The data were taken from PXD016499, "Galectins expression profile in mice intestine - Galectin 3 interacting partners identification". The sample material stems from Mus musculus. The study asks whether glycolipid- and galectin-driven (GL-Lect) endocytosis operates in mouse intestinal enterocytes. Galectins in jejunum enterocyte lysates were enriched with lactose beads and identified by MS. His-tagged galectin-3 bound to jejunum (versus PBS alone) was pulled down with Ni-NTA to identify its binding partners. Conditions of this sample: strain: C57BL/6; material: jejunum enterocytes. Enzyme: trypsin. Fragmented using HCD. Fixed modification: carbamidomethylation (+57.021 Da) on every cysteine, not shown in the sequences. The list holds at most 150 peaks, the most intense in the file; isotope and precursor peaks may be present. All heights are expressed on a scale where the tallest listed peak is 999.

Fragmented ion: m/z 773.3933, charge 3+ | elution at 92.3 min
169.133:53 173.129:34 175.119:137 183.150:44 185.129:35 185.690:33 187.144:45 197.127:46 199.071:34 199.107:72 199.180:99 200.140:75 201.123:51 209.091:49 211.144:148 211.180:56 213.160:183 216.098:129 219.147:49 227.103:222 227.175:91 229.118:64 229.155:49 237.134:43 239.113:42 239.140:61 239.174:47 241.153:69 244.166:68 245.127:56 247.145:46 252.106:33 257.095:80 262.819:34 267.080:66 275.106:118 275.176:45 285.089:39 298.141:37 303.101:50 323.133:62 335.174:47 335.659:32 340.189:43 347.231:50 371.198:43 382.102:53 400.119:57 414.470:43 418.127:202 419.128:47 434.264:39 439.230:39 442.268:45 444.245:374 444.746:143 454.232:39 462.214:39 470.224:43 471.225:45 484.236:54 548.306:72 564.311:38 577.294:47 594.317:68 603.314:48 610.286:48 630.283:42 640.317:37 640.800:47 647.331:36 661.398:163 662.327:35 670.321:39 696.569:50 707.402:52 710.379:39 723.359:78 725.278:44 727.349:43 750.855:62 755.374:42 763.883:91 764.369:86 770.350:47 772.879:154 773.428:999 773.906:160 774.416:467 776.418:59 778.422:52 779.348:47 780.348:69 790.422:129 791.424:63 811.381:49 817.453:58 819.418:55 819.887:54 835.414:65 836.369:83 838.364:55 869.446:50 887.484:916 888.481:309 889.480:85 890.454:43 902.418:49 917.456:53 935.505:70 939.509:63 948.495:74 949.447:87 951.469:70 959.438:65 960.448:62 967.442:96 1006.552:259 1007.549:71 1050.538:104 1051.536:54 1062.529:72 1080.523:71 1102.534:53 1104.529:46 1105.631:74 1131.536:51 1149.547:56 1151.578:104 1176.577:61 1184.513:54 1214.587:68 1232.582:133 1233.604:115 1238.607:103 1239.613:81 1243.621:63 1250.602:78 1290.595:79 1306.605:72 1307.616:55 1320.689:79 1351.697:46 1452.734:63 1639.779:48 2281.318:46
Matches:
1) [+26.0157]-EM[+15.9949]DIVVHTLSTYPELNSSIK 85%
PTMs: an acetaldehyde adduct on the N-terminus and oxidation on M2 | Theoretical neutral mass: 2317.1512 Da | Mass error: +3.0 ppm | Cleavages seen: 14 of 19 | Protein: Vacuolar protein sorting-associated protein 26B (Vps26b, Q8C0E2) | Position in protein: 144-163 | Protein's organism: Mus musculus | Precursor neutral mass: 2317.158 Da | Order not fixed by the main ion series: E1-M2, I4-V5, V6-H7, S18-K20
Marked peaks:
ion	m/z
a2	275.106
b2-18	285.089
b2	303.101
y3	347.231
b3-18	400.119
b3	418.127
b3 isotope	419.128
y4	434.264
int HTLS	439.230
y8^2+	444.245
y8^2+ isotope	444.746
b8^2+	484.236
y5	548.306
b5	630.283
y6	661.398
y7	790.422
y7 isotope	791.424
y8	887.484
y8 isotope	888.481
y8 2nd isotope	889.480
b8-18	949.447
b8	967.442
y9	1050.538
y9 isotope	1051.536
b9-18	1062.529
b9	1080.523
b10-18	1149.547
y10	1151.578
y11	1238.607
y11 isotope	1239.613
b11-18	1250.602
y12	1351.697
y13	1452.734
b14-18	1639.779